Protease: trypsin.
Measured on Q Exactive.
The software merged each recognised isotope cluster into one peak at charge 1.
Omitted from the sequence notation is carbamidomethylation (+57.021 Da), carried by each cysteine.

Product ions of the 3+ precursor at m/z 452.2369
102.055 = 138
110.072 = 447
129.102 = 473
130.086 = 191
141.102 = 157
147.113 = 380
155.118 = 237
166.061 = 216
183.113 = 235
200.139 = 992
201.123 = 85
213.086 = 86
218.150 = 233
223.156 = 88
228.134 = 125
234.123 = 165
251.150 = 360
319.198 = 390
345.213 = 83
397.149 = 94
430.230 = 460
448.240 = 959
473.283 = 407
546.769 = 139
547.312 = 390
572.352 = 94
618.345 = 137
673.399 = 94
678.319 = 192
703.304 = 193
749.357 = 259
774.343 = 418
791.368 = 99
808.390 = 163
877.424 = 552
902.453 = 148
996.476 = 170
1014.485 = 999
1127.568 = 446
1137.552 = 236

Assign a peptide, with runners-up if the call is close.
NIIHGSDAVETAK, probability 99%

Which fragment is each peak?
| m/z | ion |
|---|---|
| 102.055 | E immonium |
| 110.072 | H immonium |
| 129.102 | y1-H2O |
| 130.086 | y1-NH3 |
| 147.113 | y1 |
| 200.139 | a2 |
| 201.123 | y2-NH3 |
| 218.150 | y2 |
| 223.156 | internal IH-CO |
| 228.134 | b2 |
| 251.150 | internal IH |
| 319.198 | y3 |
| 397.149 | internal HGSD |
| 430.230 | y4-H2O |
| 448.240 | y4 |
| 547.312 | y5 |
| 618.345 | y6 |
| 791.368 | b8-NH3 |
| 808.390 | b8 |
| 877.424 | y9 |
| 996.476 | y10-H2O |
| 1014.485 | y10 |
| 1127.568 | y11 |
| 1137.552 | b11 |

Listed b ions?
b2, b8 and b11.